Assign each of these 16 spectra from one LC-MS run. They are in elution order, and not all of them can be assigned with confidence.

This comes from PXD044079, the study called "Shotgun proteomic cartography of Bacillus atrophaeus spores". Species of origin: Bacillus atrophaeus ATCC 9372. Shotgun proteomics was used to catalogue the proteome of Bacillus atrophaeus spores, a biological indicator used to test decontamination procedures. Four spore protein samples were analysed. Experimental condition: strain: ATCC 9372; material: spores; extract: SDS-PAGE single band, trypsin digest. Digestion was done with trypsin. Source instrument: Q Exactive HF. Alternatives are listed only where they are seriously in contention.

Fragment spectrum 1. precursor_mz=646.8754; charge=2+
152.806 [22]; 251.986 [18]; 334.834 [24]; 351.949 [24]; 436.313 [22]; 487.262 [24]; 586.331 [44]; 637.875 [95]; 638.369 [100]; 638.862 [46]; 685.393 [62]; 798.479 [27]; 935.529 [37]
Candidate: QKTHIVVGTPGR 0.90
Backbone bonds with an ion: 5 of 11
Protein match: ATP-dependent RNA helicase DbpA (dbpA, A0ABN3ZFV8)
Protein's organism: Bacillus atrophaeus
Interpreted peaks:
y5	487.262
y6	586.331
prec-H2O++	637.875
prec-NH3++	638.369
y7	685.393
y8	798.479
y9	935.529

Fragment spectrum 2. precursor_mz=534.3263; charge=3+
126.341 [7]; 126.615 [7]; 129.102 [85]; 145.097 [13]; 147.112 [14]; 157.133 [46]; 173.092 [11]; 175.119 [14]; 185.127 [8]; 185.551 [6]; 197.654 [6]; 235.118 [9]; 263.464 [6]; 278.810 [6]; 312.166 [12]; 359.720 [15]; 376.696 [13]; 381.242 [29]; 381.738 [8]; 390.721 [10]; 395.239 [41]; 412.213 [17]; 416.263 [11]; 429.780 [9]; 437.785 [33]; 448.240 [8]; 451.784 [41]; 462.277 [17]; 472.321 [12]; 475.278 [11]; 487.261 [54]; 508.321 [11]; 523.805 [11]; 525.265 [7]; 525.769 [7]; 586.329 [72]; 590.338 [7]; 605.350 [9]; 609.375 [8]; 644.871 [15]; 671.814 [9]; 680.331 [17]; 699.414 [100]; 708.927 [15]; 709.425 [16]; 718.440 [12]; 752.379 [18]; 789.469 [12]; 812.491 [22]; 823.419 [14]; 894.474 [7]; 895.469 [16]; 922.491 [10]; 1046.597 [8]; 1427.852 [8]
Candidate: ALKKNPHIIVGTPGR 0.99
Backbone bonds with an ion: 9 of 14
Protein match: DEAD-box ATP-dependent RNA helicase CshA (cshA, A0ABM5M4I0)
Protein's organism: Bacillus atrophaeus
Interpreted peaks:
a2	157.133
y1	175.119
b2	185.127
int PH	235.118
y3-NH3	312.166
b7++	395.239
b8++	451.784
y9++	475.278
y5	487.261
b9++	508.321
y10++	523.805
y6	586.329
y12++	644.871
y7	699.414
y13++	708.927
y13++ M+1	709.425
b7	789.469
y8	812.491
y10	1046.597

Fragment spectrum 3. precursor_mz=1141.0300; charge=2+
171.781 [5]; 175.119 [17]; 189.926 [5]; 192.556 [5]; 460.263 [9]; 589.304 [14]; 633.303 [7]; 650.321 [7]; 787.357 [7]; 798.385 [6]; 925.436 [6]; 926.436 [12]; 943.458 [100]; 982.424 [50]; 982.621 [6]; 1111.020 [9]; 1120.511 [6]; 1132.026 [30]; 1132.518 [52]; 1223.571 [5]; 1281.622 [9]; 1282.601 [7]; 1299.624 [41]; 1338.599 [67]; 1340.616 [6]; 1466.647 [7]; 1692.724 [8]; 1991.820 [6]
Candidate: SGKGTAMAYDQIDGAPEERER 0.90
Backbone bonds with an ion: 8 of 20
Protein match: Elongation factor Tu (tuf, A0ABN3ZL50)
Protein's organism: Bacillus atrophaeus
Interpreted peaks:
y1	175.119
y3	460.263
y4	589.304
b7	633.303
y11++	650.321
y8-H2O	925.436
y8-NH3	926.436
y8	943.458
b10	982.424
prec-H2O++	1132.026
prec-NH3++	1132.518
b12	1223.571
y11-H2O	1281.622
y11-NH3	1282.601
y11	1299.624
b13	1338.599
b15	1466.647

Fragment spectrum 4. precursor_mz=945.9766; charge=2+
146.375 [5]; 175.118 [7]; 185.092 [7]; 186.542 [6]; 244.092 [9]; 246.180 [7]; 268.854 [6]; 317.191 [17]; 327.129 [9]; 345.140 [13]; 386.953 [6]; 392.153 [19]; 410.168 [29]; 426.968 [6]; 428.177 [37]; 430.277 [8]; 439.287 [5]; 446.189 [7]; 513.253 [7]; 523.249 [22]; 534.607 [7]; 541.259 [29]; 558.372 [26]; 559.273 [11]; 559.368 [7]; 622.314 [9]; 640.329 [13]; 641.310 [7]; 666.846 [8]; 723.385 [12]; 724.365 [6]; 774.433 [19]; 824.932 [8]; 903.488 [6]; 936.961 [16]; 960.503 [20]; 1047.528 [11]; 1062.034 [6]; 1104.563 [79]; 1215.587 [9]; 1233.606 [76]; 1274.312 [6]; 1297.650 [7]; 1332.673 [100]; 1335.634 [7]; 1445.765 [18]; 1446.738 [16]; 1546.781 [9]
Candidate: ENTTIVEGSGETDKIAAR 0.99
Backbone bonds with an ion: 14 of 17
Protein match: Chaperonin GroEL (groEL, A0ABM5LTA9)
Protein's organism: Bacillus atrophaeus
Interpreted peaks:
y1	175.118
b2	244.092
y3	317.191
b3-H2O	327.129
b3	345.140
b4-H2O	428.177
y4	430.277
b4	446.189
b5-H2O	541.259
y5	558.372
b5	559.273
b6-H2O	640.329
b6-NH3	641.310
y13++	666.846
y14++	723.385
y7	774.433
y8	903.488
prec-H2O++	936.961
y9	960.503
y10	1047.528
y11	1104.563
y12-H2O	1215.587
y12	1233.606
y13	1332.673
y14	1445.765
y15	1546.781

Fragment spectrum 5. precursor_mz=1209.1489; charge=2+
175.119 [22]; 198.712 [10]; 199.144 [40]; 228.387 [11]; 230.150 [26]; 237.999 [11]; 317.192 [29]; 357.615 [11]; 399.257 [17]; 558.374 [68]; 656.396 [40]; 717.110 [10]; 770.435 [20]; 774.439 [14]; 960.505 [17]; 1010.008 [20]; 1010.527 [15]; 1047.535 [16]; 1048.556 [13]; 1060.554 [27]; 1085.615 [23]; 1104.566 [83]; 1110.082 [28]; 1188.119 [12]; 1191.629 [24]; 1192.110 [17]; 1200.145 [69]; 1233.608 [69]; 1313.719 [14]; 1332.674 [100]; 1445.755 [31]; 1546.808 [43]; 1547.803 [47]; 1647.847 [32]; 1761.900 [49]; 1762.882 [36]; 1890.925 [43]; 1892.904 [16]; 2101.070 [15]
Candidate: VVVTKENTTIVEGSGETDKIAAR 0.99
Backbone bonds with an ion: 17 of 22
Protein match: Chaperonin GroEL (groEL, A0ABM5LTA9)
Protein's organism: Bacillus atrophaeus
Interpreted peaks:
y1	175.119
b2	199.144
int TK	230.150
y3	317.192
b4	399.257
y5	558.374
b6	656.396
b7	770.435
y7	774.439
y9	960.505
y19++	1010.008
y10	1047.535
y20++	1060.554
b10	1085.615
y11	1104.566
y21++	1110.082
prec-H2O++	1200.145
y12	1233.608
b12	1313.719
y13	1332.674
y14	1445.755
y15	1546.808
y15 M+1	1547.803
y16	1647.847
y17	1761.900
y18	1890.925
b20	2101.070

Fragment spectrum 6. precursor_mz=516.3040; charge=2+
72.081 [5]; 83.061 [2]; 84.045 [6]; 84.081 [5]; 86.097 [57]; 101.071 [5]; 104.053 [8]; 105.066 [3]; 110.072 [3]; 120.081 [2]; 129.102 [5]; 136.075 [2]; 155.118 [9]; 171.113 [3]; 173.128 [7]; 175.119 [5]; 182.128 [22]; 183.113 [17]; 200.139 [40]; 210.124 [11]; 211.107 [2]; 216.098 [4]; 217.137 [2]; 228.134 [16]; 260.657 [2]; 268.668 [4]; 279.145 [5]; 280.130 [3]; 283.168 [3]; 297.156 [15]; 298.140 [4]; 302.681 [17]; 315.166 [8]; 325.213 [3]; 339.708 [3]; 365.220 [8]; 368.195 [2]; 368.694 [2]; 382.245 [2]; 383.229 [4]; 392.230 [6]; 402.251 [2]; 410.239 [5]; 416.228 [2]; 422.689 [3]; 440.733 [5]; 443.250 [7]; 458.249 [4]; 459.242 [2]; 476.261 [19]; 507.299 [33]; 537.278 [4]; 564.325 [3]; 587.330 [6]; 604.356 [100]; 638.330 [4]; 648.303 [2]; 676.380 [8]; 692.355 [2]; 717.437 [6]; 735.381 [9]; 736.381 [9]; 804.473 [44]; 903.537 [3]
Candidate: QVSIPGFRK 0.99
Backbone bonds with an ion: 6 of 8
Protein match: Trigger factor (tig, A0ABM5LZT8)
Protein's organism: Bacillus atrophaeus
Interpreted peaks:
V immonium	72.081
Q-NH3 immonium	84.045
K-NH3 immonium	84.081
L/I immonium	86.097
a1	101.071
F immonium	120.081
y1-H2O	129.102
a2	200.139
b2-H2O	210.124
b2-NH3	211.107
b2	228.134
b3-H2O	297.156
b3-NH3	298.140
y5++	302.681
b3	315.166
b4-H2O	410.239
b8++	443.250
int PGFR	458.249
y4	507.299
y5-NH3	587.330
y5	604.356
y6	717.437
y7	804.473
y8	903.537

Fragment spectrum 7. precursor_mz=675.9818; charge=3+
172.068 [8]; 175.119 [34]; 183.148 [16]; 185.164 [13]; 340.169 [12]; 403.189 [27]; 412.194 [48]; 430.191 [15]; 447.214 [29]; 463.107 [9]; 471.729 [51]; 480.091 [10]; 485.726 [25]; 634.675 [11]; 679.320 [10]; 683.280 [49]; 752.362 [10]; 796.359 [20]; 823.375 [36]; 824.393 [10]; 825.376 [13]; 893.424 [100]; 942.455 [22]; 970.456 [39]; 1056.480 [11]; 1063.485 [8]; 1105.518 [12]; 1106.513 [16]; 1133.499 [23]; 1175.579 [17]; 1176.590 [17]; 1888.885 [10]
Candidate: RNHGVDSGFYPLGSC(cam)TMK 0.90
Backbone bonds with an ion: 6 of 17
Protein match: Probable glycine dehydrogenase (decarboxylating) subunit 2 (gcvPB, A0ABM5LYY3)
Protein's organism: Bacillus atrophaeus
Interpreted peaks:
b6++	340.169
b8-H2O++	403.189
b8++	412.194
y8++	447.214
b9++	485.726
b6	679.320
y6	683.280
y7	796.359
b8	823.375
y8	893.424
a9	942.455
b9	970.456
y9	1056.480
a10	1105.518
b10	1133.499

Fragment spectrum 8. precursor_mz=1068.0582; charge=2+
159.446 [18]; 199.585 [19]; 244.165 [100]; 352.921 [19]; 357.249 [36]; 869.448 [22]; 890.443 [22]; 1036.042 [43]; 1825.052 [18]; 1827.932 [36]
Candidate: LKDIEKM(ox)QENGTFEVLPK 0.60
Interpreted peaks:
y2	244.165
y3	357.249

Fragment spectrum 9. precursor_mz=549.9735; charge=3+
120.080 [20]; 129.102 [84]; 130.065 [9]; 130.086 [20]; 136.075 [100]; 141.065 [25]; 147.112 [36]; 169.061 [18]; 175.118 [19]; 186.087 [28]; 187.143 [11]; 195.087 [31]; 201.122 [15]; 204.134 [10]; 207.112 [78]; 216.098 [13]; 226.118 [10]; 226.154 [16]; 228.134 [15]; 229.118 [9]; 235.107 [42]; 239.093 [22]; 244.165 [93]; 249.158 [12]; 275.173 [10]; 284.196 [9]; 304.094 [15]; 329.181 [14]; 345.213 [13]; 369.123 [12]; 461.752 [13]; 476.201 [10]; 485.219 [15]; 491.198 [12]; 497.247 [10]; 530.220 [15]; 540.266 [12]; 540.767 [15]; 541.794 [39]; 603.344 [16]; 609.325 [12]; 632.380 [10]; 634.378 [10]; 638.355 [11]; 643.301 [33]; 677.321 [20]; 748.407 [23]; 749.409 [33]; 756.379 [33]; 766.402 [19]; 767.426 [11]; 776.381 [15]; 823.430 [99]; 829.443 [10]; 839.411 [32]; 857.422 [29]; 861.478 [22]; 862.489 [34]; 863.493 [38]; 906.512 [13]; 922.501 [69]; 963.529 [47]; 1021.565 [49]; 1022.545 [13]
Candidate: ANTGGLIVVGYNDKVK 0.90
Backbone bonds with an ion: 7 of 15
Protein match: DNA integrity scanning protein DisA (disA, A0ABN3ZKN8)
Protein's organism: Bacillus atrophaeus
Interpreted peaks:
y1-H2O	129.102
y1-NH3	130.086
Y immonium	136.075
y1	147.112
b2-NH3	169.061
b2	186.087
int TGG	216.098
int GGL	228.134
int GLI	284.196
int TGGL	329.181
y8++	461.752
y5	603.344
y6	766.402
y7	823.430
y8	922.501
y9	1021.565
Looks chimeric with: HGMGFILTPK, 2+, precursor 550.80. Ions: b2 195.087, y2 244.165, y3 345.213, b5 530.220, b6 643.301, b7 756.379, y8 906.512, y9 963.529

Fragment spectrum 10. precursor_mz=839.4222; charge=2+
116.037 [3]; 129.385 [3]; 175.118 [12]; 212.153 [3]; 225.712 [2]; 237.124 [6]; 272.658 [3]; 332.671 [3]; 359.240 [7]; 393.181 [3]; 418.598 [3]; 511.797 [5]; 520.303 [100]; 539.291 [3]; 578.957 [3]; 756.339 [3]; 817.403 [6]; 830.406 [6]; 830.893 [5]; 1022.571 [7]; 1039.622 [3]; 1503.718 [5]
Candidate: TYQMDPANRLEALR 0.90
Backbone bonds with an ion: 4 of 13
Protein match: Delta-aminolevulinic acid dehydratase (BATR1942_11835, A0ABN3ZBG2)
Protein's organism: Bacillus atrophaeus
Interpreted peaks:
y1	175.118
a2	237.124
y3	359.240
b3	393.181
y9-NH3++	511.797
y9++	520.303
prec-H2O++	830.406
y9-NH3	1022.571
b13	1503.718

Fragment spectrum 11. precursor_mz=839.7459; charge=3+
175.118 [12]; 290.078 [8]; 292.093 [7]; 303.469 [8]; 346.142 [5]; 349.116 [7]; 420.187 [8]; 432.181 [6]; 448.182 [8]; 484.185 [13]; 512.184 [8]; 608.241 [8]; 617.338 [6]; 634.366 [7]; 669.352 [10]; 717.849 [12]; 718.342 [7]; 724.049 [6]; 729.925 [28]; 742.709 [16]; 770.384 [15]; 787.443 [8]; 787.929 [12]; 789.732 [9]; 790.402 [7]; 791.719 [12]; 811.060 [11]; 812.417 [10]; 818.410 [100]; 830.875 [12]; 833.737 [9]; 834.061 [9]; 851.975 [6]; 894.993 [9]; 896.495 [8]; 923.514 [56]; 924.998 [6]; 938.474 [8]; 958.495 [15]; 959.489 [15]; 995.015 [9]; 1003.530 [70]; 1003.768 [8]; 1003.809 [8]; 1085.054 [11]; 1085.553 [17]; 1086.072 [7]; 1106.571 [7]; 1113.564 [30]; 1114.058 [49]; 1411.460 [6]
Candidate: SGM(ox)GYC(cam)GSKDLLALREEAQFIR 0.90
Backbone bonds with an ion: 9 of 21
Protein match: Inosine-5'-monophosphate dehydrogenase (guaB, A0ABM5M3C1)
Protein's organism: Bacillus atrophaeus
Interpreted peaks:
y1	175.118
b3	292.093
b4	349.116
b5-CH4SO	448.182
a5	484.185
b5	512.184
y5-NH3	617.338
y5	634.366
y12++	729.925
y19+++	742.709
y13++	787.443
prec-CH4SO+++	818.410
prec-H2O+++	833.737
prec-NH3+++	834.061
y15++	894.993
y16++	923.514
y17-NH3++	995.015
y17++	1003.530
y18++	1085.054
y18++ M+1	1085.553
y19++	1113.564
y19++ M+1	1114.058

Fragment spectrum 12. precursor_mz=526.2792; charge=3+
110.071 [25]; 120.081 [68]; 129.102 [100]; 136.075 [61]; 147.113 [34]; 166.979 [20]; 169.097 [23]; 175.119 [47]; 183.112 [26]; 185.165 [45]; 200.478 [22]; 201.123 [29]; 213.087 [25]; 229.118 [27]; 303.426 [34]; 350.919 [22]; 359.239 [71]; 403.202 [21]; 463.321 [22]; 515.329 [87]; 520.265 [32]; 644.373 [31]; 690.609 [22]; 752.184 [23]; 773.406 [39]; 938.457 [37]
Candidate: EYGVLIEEEGVALR 0.90
Backbone bonds with an ion: 5 of 13
Protein match: 2-cys peroxiredoxin (BATR1942_04875, A0ABM5LVR2)
Protein's organism: Bacillus atrophaeus
Interpreted peaks:
Y immonium	136.075
y1	175.119
y3	359.239
y5	515.329
prec-H2O+++	520.265
y6	644.373
y7	773.406

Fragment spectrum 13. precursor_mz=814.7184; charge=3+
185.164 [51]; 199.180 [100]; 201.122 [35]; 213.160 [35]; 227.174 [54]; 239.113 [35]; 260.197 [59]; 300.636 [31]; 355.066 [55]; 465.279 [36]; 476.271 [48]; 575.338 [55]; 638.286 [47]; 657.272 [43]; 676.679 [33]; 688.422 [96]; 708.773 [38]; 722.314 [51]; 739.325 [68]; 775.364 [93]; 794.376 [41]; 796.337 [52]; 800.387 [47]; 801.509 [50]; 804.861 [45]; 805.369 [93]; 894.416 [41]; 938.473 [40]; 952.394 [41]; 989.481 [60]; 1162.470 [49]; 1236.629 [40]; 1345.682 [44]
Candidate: HTGDNLTGDGEGDDEQILVDLTK 0.90
Backbone bonds with an ion: 9 of 22
Protein match: Stress adaptation protein (BATR1942_20075, A0ABM5M413)
Protein's organism: Bacillus atrophaeus
Interpreted peaks:
b2	239.113
y8++	465.279
y4	476.271
y5	575.338
b6	638.286
y6	688.422
b7-NH3	722.314
b7	739.325
y7	801.509
y17-NH3++	894.416
y12	1345.682

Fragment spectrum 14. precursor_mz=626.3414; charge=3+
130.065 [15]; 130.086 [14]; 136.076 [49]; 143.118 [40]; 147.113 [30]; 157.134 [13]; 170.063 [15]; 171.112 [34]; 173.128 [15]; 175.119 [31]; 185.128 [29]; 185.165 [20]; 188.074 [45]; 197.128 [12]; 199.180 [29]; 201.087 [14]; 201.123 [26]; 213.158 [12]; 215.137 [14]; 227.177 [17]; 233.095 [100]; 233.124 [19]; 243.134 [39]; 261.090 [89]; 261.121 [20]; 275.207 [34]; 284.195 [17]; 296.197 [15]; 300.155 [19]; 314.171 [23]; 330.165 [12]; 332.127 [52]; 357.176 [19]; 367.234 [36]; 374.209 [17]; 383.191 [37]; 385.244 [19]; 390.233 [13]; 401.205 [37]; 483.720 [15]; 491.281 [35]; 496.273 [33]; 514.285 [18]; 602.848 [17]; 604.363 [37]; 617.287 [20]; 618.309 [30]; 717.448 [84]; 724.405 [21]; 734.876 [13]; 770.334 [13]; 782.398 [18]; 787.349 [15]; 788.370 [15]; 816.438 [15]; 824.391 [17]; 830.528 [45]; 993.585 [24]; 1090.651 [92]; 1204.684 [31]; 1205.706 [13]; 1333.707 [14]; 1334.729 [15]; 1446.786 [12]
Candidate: MEAVLENPYILITDKK 0.99
Backbone bonds with an ion: 12 of 15
Protein match: Chaperonin GroEL (groEL, A0ABM5LTA9)
Protein's organism: Bacillus atrophaeus
Interpreted peaks:
y1-NH3	130.086
Y immonium	136.076
int AV-CO	143.118
y1	147.113
int AV	171.112
int VL-CO	185.165
int IT-H2O	197.128
int EA	201.087
int VL	213.158
int IT	215.137
a2	233.095
int LE	243.134
b2	261.090
int PY	261.121
y2	275.207
int AVL	284.195
int EAV	300.155
int ITD	330.165
b3	332.127
int LEN	357.176
int PYI	374.209
y3	390.233
y4	491.281
y10++	602.848
y5	604.363
y6	717.448
b7-NH3	770.334
y7	830.528
y8	993.585
y9	1090.651
y10	1204.684

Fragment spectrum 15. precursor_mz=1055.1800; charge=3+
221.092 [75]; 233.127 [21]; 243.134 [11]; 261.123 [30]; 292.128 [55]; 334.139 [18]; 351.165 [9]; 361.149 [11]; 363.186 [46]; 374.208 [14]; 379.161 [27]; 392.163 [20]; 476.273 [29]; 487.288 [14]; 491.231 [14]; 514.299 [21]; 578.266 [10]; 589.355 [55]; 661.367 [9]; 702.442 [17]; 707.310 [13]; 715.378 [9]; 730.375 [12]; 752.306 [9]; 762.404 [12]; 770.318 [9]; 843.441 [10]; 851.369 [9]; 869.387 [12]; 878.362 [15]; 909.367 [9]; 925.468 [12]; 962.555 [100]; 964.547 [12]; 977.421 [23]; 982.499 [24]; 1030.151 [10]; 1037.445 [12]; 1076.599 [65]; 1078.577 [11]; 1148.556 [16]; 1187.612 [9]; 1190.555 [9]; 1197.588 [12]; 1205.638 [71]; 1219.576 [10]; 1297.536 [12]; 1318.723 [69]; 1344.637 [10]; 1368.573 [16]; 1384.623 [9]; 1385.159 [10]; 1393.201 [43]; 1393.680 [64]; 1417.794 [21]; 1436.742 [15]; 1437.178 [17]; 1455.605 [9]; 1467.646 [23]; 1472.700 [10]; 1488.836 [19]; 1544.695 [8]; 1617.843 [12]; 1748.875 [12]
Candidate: GYASPYMVTDSDKMEAVLENPYILITDK 0.99
Backbone bonds with an ion: 15 of 27
Protein match: Chaperonin GroEL (groEL, A0ABM5LTA9)
Protein's organism: Bacillus atrophaeus
Interpreted peaks:
b2	221.092
int PY-CO	233.127
int LE	243.134
int PY	261.123
b3	292.128
a4	351.165
b4-H2O	361.149
y3	363.186
int PYI	374.208
b4	379.161
int PYM	392.163
y4	476.273
int PYIL	487.288
int PYMV	491.231
y5	589.355
y6	702.442
int PYMVTD	707.310
b7-H2O	752.306
b7	770.318
b8-H2O	851.369
b8	869.387
y8	962.555
y9	1076.599
y10-H2O	1187.612
y10	1205.638
y11	1318.723
b24++	1344.637
y24++	1393.201
y12	1417.794
y13	1488.836

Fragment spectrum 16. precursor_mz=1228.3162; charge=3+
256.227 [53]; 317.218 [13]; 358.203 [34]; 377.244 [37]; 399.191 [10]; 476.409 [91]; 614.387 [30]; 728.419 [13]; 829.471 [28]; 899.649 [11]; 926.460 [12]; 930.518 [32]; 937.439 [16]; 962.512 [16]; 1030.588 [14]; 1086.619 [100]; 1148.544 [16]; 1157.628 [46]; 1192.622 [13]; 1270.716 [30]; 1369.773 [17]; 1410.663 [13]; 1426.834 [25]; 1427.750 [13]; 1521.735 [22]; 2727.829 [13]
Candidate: MLFFIDTANIDEIKEAYELGVLAGVTTNPSLVAK 0.90
Backbone bonds with an ion: 10 of 33
Protein match: Probable transaldolase (tal, A0ABM5M2D4)
Protein's organism: Bacillus atrophaeus
Interpreted peaks:
y3	317.218
y6	614.387
y7	728.419
y8	829.471
b16++	926.460
y9	930.518
y11	1086.619
b20-H2O++	1148.544
y13	1270.716
b12	1410.663
y15	1426.834
b26++	1427.750